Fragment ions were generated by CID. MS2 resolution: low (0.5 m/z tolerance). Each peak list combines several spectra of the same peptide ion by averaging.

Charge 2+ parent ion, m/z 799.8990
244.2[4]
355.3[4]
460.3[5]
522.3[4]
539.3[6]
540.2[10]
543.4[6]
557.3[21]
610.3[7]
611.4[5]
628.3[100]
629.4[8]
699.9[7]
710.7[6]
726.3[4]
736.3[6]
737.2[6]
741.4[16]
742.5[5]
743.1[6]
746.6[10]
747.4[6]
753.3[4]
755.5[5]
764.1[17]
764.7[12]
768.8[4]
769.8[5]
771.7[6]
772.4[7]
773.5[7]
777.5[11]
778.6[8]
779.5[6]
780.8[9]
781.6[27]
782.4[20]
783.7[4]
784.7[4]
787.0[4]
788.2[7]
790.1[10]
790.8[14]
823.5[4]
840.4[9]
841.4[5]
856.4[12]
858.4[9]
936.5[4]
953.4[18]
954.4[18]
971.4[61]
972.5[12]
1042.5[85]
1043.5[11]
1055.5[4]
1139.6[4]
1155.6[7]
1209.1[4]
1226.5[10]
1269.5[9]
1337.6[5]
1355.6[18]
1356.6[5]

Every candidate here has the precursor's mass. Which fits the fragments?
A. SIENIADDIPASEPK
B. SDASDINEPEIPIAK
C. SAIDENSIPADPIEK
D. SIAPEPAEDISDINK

It's A: SIENIADDIPASEPK. Matches among the b and y ions: 16 for A, 0 for B, 1 for C and 1 for D.

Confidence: 99%
Identified fragments:
* 244.2 = y(2)
* 460.3 = y(4)
* 539.3 = b(5)-H2O
* 540.2 = b(5)-NH3
* 557.3 = b(5)
* 628.3 = y(6) or b(6)
* 699.9 = y(13) 2+
* 726.3 = b(7)-NH3
* 741.4 = y(7)
* 742.5 = y(7) isotope
* 790.8 = p-H2O 2+
* 840.4 = b(8)-H2O
* 856.4 = y(8)
* 858.4 = b(8)
* 953.4 = b(9)-H2O or y(9)-H2O
* 971.4 = y(9)
* 972.5 = y(9) isotope
* 1042.5 = y(10)
* 1043.5 = y(10) isotope
* 1139.6 = b(11)
* 1155.6 = y(11)
* 1226.5 = b(12)
* 1269.5 = y(12)
* 1337.6 = b(13)-H2O
* 1355.6 = b(13)
* 1356.6 = b(13) isotope